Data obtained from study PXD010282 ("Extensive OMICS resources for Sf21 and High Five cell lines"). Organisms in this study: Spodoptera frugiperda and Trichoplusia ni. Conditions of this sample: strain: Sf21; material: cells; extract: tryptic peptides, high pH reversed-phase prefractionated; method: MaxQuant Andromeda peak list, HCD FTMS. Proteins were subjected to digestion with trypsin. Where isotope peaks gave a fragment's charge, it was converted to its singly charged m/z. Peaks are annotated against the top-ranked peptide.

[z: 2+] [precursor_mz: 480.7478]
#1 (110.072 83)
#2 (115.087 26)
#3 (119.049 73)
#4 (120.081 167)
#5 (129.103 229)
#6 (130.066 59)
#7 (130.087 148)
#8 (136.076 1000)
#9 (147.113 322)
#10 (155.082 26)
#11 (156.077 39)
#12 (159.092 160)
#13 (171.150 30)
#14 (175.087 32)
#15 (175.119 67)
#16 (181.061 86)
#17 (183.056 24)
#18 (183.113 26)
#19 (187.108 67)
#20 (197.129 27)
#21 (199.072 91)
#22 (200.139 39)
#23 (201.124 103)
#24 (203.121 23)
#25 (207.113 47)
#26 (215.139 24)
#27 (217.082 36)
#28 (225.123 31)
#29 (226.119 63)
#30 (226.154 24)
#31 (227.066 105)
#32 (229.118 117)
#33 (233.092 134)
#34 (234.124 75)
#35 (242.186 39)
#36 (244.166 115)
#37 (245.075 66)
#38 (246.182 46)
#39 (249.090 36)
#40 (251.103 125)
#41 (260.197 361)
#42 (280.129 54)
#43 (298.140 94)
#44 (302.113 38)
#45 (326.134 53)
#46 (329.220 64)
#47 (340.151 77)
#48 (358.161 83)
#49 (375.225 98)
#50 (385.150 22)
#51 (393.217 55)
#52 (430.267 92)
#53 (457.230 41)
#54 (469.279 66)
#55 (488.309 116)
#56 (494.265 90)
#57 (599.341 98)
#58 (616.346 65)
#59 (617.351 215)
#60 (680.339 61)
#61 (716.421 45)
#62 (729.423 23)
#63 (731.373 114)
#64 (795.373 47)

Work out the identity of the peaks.
y1-H2O	129.103
y1-NH3	130.087
y1	147.113
a2	217.082
b2-H2O	227.066
y2-H2O	242.186
b2	245.075
y2	260.197
b3-H2O	326.134
internal ELD-H2O	340.151
internal ELD	358.161
y3	375.225
internal DVEL	457.230
y4	488.309
y5-H2O	599.341
y5	617.351
y6	716.421

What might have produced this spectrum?
* EDVELDIK, probability 0.99

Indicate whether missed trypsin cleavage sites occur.
The peptide contains none.

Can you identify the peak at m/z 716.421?
It is y6 at m/z 716.421: the last 6 residues (VELDIK), charge 1+.

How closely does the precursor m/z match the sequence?
theoretical_mz=480.7478; error=-0.1 ppm.